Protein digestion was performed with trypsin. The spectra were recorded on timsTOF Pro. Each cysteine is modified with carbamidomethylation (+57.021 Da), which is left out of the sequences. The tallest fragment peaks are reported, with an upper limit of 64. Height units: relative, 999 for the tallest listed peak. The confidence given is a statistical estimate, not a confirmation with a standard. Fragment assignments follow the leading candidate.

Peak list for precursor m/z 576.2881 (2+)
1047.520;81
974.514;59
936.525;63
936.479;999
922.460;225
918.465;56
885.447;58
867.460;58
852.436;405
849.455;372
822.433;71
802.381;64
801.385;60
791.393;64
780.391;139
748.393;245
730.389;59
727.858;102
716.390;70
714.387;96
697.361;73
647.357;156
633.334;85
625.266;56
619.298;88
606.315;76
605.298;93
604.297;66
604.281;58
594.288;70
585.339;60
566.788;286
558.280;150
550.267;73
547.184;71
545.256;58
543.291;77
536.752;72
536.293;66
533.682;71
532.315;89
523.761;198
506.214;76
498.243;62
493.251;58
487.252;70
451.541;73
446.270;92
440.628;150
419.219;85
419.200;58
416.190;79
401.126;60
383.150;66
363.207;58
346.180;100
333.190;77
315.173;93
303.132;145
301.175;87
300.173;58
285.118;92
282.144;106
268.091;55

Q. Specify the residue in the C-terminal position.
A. K, that is, lysine.

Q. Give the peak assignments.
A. [(333.19, "y2"), (446.27, "y3"), (647.36, "y5"), (748.39, "y6"), (849.46, "y7"), (936.48, "y8"), (303.13, "b3"), (543.29, "y4-NH3"), (315.17, "y5-H2O^2"), (730.39, "y6-H2O"), (918.47, "y8-H2O"), (1047.52, "y9-NH3"), (523.76, "y9-H2O^2"), (285.12, "b3-H2O"), (801.39, "b8-H2O")]

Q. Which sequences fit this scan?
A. SQSTTSNLWK
Confidence in the match: 0.99